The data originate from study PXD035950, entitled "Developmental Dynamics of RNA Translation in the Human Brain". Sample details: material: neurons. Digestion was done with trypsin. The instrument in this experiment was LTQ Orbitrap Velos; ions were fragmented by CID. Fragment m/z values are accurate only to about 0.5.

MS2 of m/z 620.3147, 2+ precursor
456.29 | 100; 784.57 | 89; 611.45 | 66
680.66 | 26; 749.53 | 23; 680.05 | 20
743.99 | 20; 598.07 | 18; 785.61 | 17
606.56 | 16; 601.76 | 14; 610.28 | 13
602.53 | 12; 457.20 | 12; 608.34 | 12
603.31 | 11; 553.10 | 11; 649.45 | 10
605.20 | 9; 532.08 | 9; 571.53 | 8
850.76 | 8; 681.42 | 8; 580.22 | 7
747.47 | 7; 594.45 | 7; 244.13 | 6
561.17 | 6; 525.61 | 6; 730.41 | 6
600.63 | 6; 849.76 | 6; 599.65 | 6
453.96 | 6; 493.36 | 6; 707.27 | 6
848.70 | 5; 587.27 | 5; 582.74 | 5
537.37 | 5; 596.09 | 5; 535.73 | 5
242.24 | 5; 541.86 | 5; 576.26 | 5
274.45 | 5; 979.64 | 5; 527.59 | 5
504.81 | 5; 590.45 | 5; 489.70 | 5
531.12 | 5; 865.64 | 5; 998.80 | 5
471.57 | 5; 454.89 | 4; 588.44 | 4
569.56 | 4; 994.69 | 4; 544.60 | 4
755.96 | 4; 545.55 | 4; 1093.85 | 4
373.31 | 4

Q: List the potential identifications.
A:
  IQDKEGIPPDQ (probable)

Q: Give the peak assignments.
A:
456.29: y(4)
242.24: b(2)
784.57: b(7)
244.13: y(2)-18
608.34: y(6)-18
611.45: prec-18(2+)
785.61: b(7) M+1

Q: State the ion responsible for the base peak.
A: m/z 456.29 is identified as y(4), representing the last 4 residues (PPDQ), charge 1+.